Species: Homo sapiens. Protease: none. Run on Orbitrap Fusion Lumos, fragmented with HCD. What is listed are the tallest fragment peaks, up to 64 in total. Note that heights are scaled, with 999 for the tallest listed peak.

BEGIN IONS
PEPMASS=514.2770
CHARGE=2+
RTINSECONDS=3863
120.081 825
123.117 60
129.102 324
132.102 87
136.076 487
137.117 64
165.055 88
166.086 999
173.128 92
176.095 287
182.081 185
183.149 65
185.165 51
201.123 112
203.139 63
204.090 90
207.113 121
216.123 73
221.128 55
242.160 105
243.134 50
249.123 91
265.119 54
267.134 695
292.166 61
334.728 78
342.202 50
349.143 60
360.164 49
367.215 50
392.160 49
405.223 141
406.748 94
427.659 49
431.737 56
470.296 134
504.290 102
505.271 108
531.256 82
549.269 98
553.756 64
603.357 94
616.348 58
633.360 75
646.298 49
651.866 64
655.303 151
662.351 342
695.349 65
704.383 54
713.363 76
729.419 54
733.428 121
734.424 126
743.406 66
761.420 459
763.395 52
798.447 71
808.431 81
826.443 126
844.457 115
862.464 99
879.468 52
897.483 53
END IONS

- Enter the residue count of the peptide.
  9 amino acid residues.

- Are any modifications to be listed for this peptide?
  Modifications to report: none.

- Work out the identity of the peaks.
  166.086: y(1), 267.134: y(2), 549.269: b(5), 662.351: b(6), 761.420: b(7), 862.464: b(8), 431.737: b(8)++, 249.123: y(2)-H2O, 531.256: b(5)-H2O, 743.406: b(7)-H2O, 844.457: b(8)-H2O, 733.428: a(7), 505.271: p-H2O++, 173.128: int VT-CO, 201.123: int VT, 243.134: int EL, 292.166: int YK, 342.202: int ELV, 470.296: int KELV, 120.081: immonium F, 136.076: immonium Y

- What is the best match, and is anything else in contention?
  1. GAYKELVTF | 0.99

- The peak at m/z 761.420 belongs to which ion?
  Assignment for m/z 761.420: b(7), i.e. the first 7 residues (GAYKELV), charge 1+.

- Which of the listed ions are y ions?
  y1 and y2.